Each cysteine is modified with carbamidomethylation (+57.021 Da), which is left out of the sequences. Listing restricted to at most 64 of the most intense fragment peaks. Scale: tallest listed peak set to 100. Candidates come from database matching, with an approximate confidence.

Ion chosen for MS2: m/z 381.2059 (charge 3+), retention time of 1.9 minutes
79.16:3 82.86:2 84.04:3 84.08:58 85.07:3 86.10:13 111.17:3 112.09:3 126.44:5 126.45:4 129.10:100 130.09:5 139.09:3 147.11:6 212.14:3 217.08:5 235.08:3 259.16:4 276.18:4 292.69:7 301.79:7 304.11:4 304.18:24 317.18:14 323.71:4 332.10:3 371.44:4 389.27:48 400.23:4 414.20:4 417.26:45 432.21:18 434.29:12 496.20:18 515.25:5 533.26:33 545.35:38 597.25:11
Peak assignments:
- 147.11: y1 +K
- 496.20: y4 +DSM[Oxidation]
- 597.25: y5 +T
- 304.18: b2 +RF
- 417.26: b3 +L
- 545.35: b4 +K
- 323.71: b5^2+ +T
- 129.10: y1-H2O
- 130.09: y1-NH3
- 317.18: y3-CH4SO
- 432.21: y4-CH4SO
- 533.26: y5-CH4SO
- 400.23: b3-NH3
- 276.18: a2
- 389.27: a3
- 217.08: internal-TD
- 235.08: internal-SM[Oxidation]
- 304.11: internal-TDS
- 84.08: Imm-K-NH3
- 86.10: Imm-L/I
- 112.09: Imm-R-NH3
Best hit: RFLKTDSM[Oxidation]K - 99%
Mods: oxidation on M8
Monoisotopic mass: 1140.5961 Da
Share of listed intensity explained: 86%
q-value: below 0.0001
Species: Sordaria macrospora
Measured neutral mass: 1140.596 Da

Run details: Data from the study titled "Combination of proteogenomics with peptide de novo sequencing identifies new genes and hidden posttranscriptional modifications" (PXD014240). Sample: Sordaria macrospora. The sample: strain: R19027 (wild type); genotype: wild type; genome: PRJNA391581; material: mycelium; time: 7 days; medium: BMM liquid medium; method: trypsin digestion, pH 8. The proteins were cleaved with trypsin.